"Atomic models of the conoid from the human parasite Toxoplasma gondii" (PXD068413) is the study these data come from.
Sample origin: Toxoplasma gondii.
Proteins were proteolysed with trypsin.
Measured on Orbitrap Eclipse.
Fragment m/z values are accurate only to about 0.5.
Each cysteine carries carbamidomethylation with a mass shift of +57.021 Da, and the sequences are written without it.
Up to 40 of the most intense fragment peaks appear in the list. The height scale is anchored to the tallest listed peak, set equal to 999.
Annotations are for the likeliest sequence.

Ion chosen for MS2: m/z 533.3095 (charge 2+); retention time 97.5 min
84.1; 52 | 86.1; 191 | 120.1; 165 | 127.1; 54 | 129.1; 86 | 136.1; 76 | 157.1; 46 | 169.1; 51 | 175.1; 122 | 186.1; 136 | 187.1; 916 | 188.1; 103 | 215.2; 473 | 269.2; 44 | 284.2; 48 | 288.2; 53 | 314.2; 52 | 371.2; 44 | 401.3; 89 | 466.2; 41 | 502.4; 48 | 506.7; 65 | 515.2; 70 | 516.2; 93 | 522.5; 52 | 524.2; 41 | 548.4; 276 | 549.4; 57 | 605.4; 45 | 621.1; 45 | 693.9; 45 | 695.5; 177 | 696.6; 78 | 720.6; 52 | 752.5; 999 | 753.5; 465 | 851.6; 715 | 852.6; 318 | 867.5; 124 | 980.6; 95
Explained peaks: y6 (752.5), a2 (187.1), y7 (851.6), b2 (215.2), y6 13C (753.5), y7 13C (852.6), y4 (548.4), L/I immonium (86.1), y5 (695.5), F immonium (120.1), y1 (175.1), y3 (401.3), y5 13C (696.6), y4 13C (549.4), y2 (288.2), b3 (314.2), y1-H2O (157.1), b4 (371.2)
Top hit: DVVGFFLLR
Reliability: confident
Close rivals: -
Mods: none
Elemental formula: C52H80N12O12
Monoisotopic mass: 1064.6019 Da
Mass error: +2.4 ppm
Share of listed intensity explained: 78%
Source protein: Transmembrane protein (TGME49_276900, S8EQ15)
Stretches of unproven order: D1-V2